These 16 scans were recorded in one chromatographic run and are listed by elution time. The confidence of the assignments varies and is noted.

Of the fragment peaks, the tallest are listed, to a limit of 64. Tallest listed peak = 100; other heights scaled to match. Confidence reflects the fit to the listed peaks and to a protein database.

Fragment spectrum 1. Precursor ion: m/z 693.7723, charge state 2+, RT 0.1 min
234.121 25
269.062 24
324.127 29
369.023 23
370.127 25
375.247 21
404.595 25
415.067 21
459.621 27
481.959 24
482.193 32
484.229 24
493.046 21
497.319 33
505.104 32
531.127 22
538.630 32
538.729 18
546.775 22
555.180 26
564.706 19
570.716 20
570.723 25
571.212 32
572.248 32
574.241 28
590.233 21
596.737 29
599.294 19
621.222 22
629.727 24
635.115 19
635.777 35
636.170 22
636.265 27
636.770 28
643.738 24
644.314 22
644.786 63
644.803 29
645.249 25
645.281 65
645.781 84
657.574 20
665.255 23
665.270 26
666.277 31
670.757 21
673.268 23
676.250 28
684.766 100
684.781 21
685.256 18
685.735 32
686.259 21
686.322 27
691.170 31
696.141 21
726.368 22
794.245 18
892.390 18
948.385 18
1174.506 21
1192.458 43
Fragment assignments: 948.385 (y7); 1192.458 (y9); 596.737 (y9++); 665.255 (y10++); 324.127 (b3); 644.786 (parent-H3PO4++); 684.766 (parent-H2O++); 685.256 (parent-NH3++)
Peptide candidates:
* GHEDDSY(ph)EARK	strong
Protein: Activity-dependent neuroprotector homeobox protein (ADNP, Q9H2P0)
Protein positions: 758-768

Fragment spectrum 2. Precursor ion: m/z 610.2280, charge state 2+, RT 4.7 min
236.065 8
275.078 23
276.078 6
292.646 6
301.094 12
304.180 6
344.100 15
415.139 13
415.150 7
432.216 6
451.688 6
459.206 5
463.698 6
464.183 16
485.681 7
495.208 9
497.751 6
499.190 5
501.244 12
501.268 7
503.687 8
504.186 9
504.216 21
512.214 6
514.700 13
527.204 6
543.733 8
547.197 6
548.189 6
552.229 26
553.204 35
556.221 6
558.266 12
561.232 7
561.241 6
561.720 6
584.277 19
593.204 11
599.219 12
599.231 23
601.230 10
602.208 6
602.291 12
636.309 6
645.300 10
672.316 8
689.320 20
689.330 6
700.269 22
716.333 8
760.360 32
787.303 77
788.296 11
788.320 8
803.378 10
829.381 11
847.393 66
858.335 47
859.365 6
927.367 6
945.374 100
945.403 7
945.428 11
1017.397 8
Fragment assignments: 432.216 (y3); 599.219 (y4); 700.269 (y5); 787.303 (y6); 858.335 (y7); 945.374 (y8); 553.204 (y9++); 275.078 (b2); 501.244 (y4-H3PO4); 602.291 (y5-H3PO4); 689.320 (y6-H3PO4); 760.360 (y7-H3PO4); 847.393 (y8-H3PO4); 927.367 (y8-H2O); 464.183 (y8-H2O++); 504.216 (y9-H3PO4++); 344.100 (b3-H2O); 415.139 (b4-H2O); 561.232 (parent-H3PO4++); 601.230 (parent-H2O++)
Peptide candidates:
* NC(cam)SASTS(ph)QER	very strong

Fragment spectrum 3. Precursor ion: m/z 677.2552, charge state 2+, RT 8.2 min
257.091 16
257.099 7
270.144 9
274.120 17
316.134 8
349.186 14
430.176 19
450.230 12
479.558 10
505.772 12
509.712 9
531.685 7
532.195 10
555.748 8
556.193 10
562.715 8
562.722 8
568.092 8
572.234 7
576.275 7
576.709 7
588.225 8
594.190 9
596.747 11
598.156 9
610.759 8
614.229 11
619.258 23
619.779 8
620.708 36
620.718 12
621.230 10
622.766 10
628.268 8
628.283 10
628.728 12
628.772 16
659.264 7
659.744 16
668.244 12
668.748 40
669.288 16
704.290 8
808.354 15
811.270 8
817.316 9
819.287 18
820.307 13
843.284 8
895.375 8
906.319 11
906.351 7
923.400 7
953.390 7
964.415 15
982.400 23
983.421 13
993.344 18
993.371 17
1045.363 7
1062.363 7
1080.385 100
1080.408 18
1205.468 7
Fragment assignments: 349.186 (y3); 450.230 (y4); 819.287 (y7); 906.319 (y8); 993.344 (y9); 1080.385 (y10); 620.708 (y11++); 274.120 (b2); 808.354 (y8-H3PO4); 895.375 (y9-H3PO4); 982.400 (y10-H3PO4); 1062.363 (y10-H2O); 531.685 (y10-H2O++); 430.176 (b4-H2O); 628.268 (parent-H3PO4++); 668.244 (parent-H2O++); 668.748 (parent-NH3++)
Peptide candidates:
* LC(cam)SSSSS(ph)DTSSR	weak
* LC(cam)SSSS(ph)SDTSSR	weak
Protein: Zinc finger C3HC-type protein 1 (ZC3HC1, Q86WB0)
Protein positions: 405-416

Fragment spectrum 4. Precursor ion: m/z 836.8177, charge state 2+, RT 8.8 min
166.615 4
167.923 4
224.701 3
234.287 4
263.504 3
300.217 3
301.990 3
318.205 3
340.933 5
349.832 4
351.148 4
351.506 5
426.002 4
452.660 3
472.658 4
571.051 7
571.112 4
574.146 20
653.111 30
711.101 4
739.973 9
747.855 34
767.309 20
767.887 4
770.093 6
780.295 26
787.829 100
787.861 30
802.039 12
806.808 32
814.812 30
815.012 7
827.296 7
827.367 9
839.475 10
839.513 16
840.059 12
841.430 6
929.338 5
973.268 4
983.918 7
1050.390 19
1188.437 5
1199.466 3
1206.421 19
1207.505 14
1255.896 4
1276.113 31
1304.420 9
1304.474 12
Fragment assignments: 767.309 (y7); 1050.390 (b9); 1304.420 (b11); 1206.421 (b11-H3PO4); 787.829 (parent-H3PO4++)
Peptide candidates:
* T(ph)PSRHSC(cam)SGSS(ph)PPR	very weak
* TPS(ph)RHSC(cam)SGSS(ph)PPR	very weak
* TPSRHS(ph)C(cam)SGSS(ph)PPR	very weak

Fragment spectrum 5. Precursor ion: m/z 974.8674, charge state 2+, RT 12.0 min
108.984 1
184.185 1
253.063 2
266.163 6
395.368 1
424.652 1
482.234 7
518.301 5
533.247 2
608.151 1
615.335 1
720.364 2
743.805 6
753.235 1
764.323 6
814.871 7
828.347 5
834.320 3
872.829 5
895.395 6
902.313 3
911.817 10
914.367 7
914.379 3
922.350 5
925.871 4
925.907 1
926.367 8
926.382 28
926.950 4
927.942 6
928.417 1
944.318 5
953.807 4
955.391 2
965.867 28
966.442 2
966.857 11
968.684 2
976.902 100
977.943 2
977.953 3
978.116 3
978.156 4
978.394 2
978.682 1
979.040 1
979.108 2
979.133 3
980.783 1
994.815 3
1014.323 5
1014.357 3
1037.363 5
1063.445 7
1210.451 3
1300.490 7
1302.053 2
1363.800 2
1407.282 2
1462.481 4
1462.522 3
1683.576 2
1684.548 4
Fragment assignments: 914.367 (y7); 1300.490 (y10); 1683.576 (y13); 266.163 (b2); 482.234 (b4); 1462.481 (b11); 925.871 (parent-H3PO4++); 965.867 (parent-H2O++)
Peptide candidates:
* HKSES(ph)PC(cam)ESPY(ph)PNEK	moderate
* HKSES(ph)PC(cam)ES(ph)PYPNEK	very weak
Protein: THO complex subunit 2 (THOC2, Q8NI27)
Protein positions: 1512-1526

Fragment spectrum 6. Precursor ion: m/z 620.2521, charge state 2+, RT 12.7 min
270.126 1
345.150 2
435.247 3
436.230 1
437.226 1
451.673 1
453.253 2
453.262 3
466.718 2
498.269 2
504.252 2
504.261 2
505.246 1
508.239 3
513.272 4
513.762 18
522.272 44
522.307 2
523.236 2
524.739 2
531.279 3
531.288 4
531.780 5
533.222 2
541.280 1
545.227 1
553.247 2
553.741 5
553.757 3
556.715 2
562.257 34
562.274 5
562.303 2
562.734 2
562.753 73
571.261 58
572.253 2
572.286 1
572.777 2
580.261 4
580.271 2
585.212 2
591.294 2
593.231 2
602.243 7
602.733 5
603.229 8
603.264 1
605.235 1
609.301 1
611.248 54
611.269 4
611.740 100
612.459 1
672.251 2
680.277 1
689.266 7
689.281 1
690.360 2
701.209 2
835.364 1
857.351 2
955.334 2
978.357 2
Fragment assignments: 522.272 (y4); 689.266 (y5); 955.334 (y7); 978.357 (b7); 504.261 (y4-H2O); 505.246 (y4-NH3); 591.294 (y5-H3PO4); 672.251 (y5-NH3); 690.360 (y6-H3PO4); 857.351 (y7-H3PO4); 453.253 (b4-H3PO4); 533.222 (b4-H2O); 701.209 (b5-NH3); 571.261 (parent-H3PO4++); 611.248 (parent-H2O++); 611.740 (parent-NH3++)
Peptide candidates:
* QRS(ph)VS(ph)PYSR	strong
Protein: Cyclin-dependent kinase 12 (CDK12, Q9NYV4)
Protein positions: 299-307

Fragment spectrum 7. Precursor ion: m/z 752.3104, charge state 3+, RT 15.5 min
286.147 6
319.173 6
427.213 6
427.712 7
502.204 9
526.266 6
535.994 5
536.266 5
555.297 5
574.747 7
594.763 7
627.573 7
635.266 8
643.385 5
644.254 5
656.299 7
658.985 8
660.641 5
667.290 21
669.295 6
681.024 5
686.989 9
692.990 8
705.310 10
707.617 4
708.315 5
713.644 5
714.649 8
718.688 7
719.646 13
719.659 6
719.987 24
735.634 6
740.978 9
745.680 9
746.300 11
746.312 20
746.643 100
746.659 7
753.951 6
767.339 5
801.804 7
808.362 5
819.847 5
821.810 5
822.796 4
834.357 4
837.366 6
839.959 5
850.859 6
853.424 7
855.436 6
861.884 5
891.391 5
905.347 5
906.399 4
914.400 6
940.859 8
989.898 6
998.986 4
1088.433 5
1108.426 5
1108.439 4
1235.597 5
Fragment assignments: 319.173 (y3); 555.297 (y5); 853.424 (y8); 427.213 (y8++); 574.747 (y10++); 502.204 (y9-NH3++); 914.400 (y17-H3PO4++); 905.347 (b8-H2O); 719.646 (parent-H3PO4+++); 746.300 (parent-H2O+++); 746.643 (parent-NH3+++); 719.987 (parent-H3PO4+++ 13C)
Peptide candidates:
* ESLSTHTS(ph)PSQS(ph)PNSVHGSR	very weak
* ESLS(ph)THTS(ph)PSQSPNSVHGSR	very weak
* ESLS(ph)THTSPSQS(ph)PNSVHGSR	very weak
* ESLST(ph)HTS(ph)PSQSPNSVHGSR	very weak

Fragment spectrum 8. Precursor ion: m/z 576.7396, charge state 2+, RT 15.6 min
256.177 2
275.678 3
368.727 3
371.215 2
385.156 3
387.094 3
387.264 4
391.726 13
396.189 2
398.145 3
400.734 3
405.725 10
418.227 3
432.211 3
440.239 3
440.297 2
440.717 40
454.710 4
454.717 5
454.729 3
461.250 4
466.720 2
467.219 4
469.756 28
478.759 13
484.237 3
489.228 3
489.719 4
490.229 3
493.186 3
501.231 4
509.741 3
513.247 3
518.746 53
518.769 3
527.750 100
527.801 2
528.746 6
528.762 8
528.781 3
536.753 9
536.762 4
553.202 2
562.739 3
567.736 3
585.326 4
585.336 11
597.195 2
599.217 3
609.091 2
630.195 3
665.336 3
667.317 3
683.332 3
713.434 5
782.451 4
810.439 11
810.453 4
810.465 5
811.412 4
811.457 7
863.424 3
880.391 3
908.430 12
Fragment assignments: 811.412 (y6); 599.217 (b5); 256.177 (y2-H2O); 585.336 (y5-H3PO4); 713.434 (y6-H3PO4); 440.717 (y7-H3PO4++); 484.237 (y8-H3PO4++); 501.231 (b5-H3PO4); 880.391 (b8-H3PO4); 527.750 (parent-H3PO4++); 567.736 (parent-H2O++)
Peptide candidates:
* SSS(ph)KES(ph)LVR	weak
* SS(ph)SKES(ph)LVR	very weak
* S(ph)SSKES(ph)LVR	very weak
Protein: Golgin subfamily A member 4 (GOLGA4, Q13439)
Protein positions: 87-95

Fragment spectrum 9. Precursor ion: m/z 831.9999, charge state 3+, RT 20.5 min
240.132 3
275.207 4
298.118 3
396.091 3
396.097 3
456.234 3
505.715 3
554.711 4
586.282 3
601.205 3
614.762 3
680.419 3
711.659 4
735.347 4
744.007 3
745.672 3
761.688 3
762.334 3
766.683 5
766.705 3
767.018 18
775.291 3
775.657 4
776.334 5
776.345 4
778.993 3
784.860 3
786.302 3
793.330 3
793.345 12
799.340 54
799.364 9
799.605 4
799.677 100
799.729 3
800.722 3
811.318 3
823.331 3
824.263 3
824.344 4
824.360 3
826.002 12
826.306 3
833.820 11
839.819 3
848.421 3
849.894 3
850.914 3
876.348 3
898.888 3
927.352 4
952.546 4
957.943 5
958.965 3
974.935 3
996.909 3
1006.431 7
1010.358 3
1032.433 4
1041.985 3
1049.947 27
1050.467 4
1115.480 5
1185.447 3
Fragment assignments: 275.207 (y2); 614.762 (y10++); 762.334 (y13++); 898.888 (y16++); 1006.431 (y18++); 1049.947 (y19++); 1115.480 (y20++); 776.334 (y21+++); 396.097 (b3); 554.711 (b10++); 1010.358 (b18++); 849.894 (y16-H3PO4++); 298.118 (b3-H3PO4); 505.715 (b10-H3PO4++); 775.291 (b15-H3PO4++); 839.819 (b16-H3PO4++); 799.340 (parent-H3PO4+++); 826.002 (parent-H2O+++); 799.677 (parent-H3PO4+++ 13C)
Peptide candidates:
* S(ph)PMSTNSSVHTGS(ph)DVEQDAEKK	moderate
* S(ph)PMSTNSSVHT(ph)GSDVEQDAEKK	very weak
Protein: MYND-type zinc finger-containing chromatin reader ZMYND8 (ZMYND8, Q9ULU4)
Protein positions: 432-453

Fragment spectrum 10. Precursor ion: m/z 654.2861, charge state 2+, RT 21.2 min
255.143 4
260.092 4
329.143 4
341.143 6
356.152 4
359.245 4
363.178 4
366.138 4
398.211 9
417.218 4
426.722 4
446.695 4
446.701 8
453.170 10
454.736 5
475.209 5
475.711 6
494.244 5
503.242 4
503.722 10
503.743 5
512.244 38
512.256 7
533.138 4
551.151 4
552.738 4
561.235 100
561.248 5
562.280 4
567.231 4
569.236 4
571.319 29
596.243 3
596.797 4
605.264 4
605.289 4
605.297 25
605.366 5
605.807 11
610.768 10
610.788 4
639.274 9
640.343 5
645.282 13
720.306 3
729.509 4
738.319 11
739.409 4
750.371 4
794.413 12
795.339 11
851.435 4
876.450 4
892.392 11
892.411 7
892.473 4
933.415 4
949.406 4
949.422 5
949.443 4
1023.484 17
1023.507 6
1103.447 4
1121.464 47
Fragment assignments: 398.211 (y3); 738.319 (b6); 795.339 (b7); 639.274 (y6-H2O); 720.306 (b6-H2O); 605.297 (parent-H3PO4++); 645.282 (parent-H2O++)
Peptide candidates:
* ELLQS(ph)SGDNHK	very weak
* ELLQSS(ph)GDNHK	very weak

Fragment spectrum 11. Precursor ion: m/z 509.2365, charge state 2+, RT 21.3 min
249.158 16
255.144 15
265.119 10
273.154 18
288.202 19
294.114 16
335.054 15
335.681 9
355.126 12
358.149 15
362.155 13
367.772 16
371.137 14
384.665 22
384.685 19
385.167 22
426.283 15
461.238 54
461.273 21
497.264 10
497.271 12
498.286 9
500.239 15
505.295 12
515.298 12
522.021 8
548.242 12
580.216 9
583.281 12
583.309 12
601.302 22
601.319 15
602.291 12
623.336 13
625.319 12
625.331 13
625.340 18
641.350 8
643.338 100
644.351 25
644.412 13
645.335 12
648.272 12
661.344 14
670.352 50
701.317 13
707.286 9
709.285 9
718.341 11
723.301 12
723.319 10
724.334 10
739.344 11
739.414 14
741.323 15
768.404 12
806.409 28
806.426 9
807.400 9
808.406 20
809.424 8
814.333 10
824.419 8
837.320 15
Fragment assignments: 371.137 (y3); 741.323 (y6); 814.333 (b6); 273.154 (y3-H3PO4); 643.338 (y6-H3PO4); 723.301 (y6-H2O); 362.155 (y6-H2O++); 806.409 (y7-H3PO4); 249.158 (a2); 500.239 (parent-H2O++)
Peptide candidates:
* LYEQLS(ph)GK	very strong
Protein: Phosphatidylethanolamine-binding protein 1 (PEBP1, P30086)
Protein positions: 180-187

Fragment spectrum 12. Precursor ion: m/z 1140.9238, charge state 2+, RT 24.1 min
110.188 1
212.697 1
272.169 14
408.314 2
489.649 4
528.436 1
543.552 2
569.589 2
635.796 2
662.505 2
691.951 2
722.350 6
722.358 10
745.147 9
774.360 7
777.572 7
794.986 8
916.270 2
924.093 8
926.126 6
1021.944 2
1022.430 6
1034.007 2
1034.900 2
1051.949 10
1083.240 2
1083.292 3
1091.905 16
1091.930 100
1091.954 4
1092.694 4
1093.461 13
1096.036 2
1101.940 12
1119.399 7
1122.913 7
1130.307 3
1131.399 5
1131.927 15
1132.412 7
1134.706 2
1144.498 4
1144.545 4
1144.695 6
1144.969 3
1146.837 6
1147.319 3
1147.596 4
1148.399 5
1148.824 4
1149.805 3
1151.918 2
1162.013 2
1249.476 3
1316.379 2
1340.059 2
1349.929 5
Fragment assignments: 272.169 (y2); 722.350 (y6); 1119.399 (y9); 1091.930 (parent-H3PO4++); 1131.927 (parent-H2O++); 1132.412 (parent-NH3++)
Peptide candidates:
* LSSSDRY(ph)SDAS(ph)DDSFSEPR	very weak
* LS(ph)SSDRYSDAS(ph)DDSFSEPR	very weak
* LSSS(ph)DRYSDAS(ph)DDSFSEPR	very weak
* LSSSDRYS(ph)DAS(ph)DDSFSEPR	very weak

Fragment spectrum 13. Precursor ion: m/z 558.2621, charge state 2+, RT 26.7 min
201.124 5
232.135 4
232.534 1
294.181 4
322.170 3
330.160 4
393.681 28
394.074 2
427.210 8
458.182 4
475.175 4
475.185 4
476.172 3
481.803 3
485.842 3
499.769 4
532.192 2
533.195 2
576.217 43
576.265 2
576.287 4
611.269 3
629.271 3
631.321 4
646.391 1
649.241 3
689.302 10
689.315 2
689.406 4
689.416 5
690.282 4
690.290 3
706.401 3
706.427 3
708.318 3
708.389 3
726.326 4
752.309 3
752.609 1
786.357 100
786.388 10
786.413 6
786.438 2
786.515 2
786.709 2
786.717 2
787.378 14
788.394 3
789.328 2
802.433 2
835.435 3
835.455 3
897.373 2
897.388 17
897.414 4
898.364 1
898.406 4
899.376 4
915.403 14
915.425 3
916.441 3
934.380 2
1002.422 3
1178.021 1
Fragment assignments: 475.175 (y3); 576.217 (y4); 689.302 (y5); 786.357 (y6); 393.681 (y6++); 915.403 (y7); 201.124 (b2); 330.160 (b3); 897.388 (y7-H2O); 898.364 (y7-NH3)
Peptide candidates:
* SIEPLTY(ph)GR	very strong
Protein: Activating signal cointegrator 1 complex subunit 3 (ASCC3, Q8N3C0)
Protein positions: 1809-1817

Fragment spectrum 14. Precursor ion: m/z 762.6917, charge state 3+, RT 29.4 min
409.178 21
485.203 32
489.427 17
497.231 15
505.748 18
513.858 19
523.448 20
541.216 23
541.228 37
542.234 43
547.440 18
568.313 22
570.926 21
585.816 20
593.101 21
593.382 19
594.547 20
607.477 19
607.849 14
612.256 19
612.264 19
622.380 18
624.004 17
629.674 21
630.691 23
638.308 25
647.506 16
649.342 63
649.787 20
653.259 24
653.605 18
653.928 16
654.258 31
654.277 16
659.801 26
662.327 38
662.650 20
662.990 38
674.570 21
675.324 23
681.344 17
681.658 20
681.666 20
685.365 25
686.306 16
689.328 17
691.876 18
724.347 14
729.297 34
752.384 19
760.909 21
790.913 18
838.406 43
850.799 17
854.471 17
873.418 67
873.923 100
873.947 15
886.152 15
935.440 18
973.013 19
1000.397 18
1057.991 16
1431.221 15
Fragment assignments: 654.258 (y5); 638.308 (y11++); 873.418 (y17++); 662.327 (y20+++); 724.347 (y22+++); 541.228 (b6); 612.264 (b7); 689.328 (b15++); 935.440 (y19-H2O++); 873.923 (y17++ 13C)
Peptide candidates:
* DEGPAAAGDGLGRPLGPTPSQS(ph)R	very weak
* DEGPAAAGDGLGRPLGPTPS(ph)QSR	very weak
* DEGPAAAGDGLGRPLGPT(ph)PSQSR	very weak

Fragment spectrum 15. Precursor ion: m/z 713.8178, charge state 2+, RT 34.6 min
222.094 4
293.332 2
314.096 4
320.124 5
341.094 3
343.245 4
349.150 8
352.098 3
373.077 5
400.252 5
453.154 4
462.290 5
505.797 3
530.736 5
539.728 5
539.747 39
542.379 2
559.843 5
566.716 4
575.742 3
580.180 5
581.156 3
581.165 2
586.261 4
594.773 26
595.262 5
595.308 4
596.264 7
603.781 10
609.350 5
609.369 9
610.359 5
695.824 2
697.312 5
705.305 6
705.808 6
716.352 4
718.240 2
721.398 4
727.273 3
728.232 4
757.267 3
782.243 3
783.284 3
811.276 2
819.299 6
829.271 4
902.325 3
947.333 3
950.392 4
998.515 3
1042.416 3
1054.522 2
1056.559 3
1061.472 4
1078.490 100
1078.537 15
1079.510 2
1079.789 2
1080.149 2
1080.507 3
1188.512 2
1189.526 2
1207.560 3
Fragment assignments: 462.290 (y4); 609.369 (y5); 1078.490 (y8); 539.747 (y8++); 603.781 (y9++); 349.150 (b3); 1061.472 (y8-NH3); 530.736 (y8-H2O++); 1188.512 (y9-H2O); 1189.526 (y9-NH3); 594.773 (y9-H2O++); 595.262 (y9-NH3++); 947.333 (b7-H2O); 705.305 (parent-NH3++); 373.077 (internal Y(ph)E); 819.299 (internal PY(ph)EFTT); 705.808 (parent-NH3++ 13C)
Peptide candidates:
* GYQPY(ph)EFTTLK	strong
Protein: Islet cell autoantigen 1 (ICA1, Q05084)
Protein positions: 258-268

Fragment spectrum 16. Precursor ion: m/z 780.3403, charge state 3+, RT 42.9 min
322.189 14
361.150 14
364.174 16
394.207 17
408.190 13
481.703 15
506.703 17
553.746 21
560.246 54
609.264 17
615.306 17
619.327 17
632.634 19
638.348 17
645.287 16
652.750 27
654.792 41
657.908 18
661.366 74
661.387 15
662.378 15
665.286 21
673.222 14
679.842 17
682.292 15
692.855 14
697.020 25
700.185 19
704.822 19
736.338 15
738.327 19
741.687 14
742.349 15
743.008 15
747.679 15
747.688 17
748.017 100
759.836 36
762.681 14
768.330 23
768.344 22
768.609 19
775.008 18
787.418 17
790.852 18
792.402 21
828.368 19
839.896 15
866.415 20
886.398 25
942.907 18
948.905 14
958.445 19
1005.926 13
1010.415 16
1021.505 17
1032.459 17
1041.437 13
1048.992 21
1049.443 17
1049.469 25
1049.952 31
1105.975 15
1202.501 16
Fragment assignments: 322.189 (y2); 661.366 (y5); 828.368 (y6); 1032.459 (y8); 560.246 (y9++); 759.836 (y12++); 553.746 (b9++); 787.418 (y7-H3PO4); 394.207 (y7-H3PO4++); 1021.505 (y9-H3PO4); 1202.501 (b10-H2O); 645.287 (b11-H2O++); 790.852 (b14-H3PO4++); 747.679 (parent-H3PO4+++)
Peptide candidates:
* ELSNS(ph)PLRENSFGS(ph)PLEFR	moderate
* ELS(ph)NSPLRENSFGS(ph)PLEFR	very weak
Protein: Serine/arginine repetitive matrix protein 2 (SRRM2, Q9UQ35)
Protein positions: 1316-1334

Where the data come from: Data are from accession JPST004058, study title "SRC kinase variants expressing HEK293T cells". Species of origin: Homo sapiens. Digestion protease: trypsin.